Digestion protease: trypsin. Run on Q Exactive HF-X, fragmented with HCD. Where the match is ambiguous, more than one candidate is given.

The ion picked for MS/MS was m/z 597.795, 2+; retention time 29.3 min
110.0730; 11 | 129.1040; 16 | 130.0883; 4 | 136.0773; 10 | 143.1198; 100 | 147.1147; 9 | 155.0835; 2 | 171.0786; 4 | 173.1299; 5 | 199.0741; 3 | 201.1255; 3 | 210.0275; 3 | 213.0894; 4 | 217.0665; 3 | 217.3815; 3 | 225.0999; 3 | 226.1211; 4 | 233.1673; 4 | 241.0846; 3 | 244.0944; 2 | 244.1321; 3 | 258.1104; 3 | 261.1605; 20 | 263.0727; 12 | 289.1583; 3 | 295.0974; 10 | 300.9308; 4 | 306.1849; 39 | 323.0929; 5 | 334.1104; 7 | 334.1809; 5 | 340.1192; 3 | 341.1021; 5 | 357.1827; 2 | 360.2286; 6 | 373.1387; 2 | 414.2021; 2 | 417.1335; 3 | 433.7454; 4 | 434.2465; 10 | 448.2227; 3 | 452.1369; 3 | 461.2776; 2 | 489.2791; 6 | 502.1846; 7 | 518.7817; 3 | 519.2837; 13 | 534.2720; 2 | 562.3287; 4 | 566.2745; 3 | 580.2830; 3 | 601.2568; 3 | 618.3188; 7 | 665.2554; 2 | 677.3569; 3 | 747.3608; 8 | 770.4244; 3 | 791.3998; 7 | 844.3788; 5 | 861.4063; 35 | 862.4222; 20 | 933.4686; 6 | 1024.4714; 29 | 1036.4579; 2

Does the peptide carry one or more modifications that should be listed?
Yes. On the peptide: carbamidomethylation on the N-terminus.

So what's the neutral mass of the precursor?
Using (m/z − 1.00728) × 2, the mass is 1193.575 Da.

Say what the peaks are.
147.1147 y1 +K
261.1605 y2 +N
360.2286 y3 +V
618.3188 y5 +EE
747.3608 y6 +E
861.4063 y7 +N
1024.4714 y8 +Y
334.1809 b2 +(cam)-IY
448.2227 b3 +N
129.1040 y1-H2O
130.0883 y1-NH3
244.1321 y2-NH3
844.3788 y7-NH3
143.1198 a1
306.1849 a2
244.0944 internal NE
373.1387 internal NEE
502.1846 internal NEEE
136.0773 imm. Y

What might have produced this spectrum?
(cam)-IYNEEEVNK 0.85

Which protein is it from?
Glucose-6-phosphate 1-dehydrogenase (zwf, A0AB35FZT4, Leuconostoc gelidum), residues 275 to 283.

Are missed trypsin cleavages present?
None.